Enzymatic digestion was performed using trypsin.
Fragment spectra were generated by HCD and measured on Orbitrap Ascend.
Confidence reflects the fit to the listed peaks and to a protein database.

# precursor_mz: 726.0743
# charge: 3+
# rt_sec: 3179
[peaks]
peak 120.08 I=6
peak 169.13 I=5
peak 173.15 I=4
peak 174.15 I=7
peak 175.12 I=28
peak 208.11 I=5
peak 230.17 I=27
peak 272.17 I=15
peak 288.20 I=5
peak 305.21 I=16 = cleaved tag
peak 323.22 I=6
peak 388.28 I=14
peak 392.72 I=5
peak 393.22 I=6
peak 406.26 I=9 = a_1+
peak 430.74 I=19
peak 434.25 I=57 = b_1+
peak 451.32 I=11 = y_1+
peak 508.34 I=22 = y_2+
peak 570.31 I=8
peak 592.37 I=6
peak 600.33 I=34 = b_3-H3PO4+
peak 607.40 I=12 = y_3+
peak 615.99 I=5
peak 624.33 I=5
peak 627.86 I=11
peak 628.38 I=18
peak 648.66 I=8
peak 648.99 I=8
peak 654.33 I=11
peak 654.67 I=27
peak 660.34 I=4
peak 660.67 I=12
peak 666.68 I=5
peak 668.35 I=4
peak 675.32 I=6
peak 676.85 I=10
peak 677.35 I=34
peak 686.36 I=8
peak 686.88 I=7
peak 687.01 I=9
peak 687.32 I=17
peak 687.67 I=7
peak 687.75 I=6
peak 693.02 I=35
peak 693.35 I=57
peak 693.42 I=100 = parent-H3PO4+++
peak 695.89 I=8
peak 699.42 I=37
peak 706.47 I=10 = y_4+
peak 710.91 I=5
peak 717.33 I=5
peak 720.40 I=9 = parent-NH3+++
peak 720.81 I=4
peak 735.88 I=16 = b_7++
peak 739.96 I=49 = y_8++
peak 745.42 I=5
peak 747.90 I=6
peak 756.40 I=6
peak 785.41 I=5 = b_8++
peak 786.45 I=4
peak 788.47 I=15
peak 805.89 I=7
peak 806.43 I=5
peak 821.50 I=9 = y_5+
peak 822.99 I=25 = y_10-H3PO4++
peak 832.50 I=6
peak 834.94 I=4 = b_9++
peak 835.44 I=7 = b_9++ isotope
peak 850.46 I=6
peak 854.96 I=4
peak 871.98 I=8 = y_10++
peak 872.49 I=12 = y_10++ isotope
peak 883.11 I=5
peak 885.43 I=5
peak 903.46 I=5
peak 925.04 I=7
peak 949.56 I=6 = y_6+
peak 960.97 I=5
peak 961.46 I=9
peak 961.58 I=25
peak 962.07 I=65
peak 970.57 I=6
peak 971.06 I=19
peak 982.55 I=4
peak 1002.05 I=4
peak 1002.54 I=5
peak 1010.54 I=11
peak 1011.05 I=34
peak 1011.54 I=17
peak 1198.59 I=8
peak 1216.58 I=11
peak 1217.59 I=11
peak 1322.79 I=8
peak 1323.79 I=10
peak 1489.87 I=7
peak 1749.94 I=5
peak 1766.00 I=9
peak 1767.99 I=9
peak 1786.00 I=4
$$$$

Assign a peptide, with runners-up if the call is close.
  [TMTpro]-EPS[Phospho]PK[TMTpro]QDVVGK[TMTpro] (99%)

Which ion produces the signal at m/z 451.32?
The signal at m/z 451.32 is annotated y_1+: the last residue (K), charge 1+.

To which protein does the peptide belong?
MYND-type zinc finger-containing chromatin reader ZMYND8 (ZMYND8, Q9ULU4, Homo sapiens), residues 735 to 745.

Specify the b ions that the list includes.
b1, b7, b8 and b9.

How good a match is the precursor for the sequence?
Calculated m/z 726.0780 implies an error of -5.1 ppm.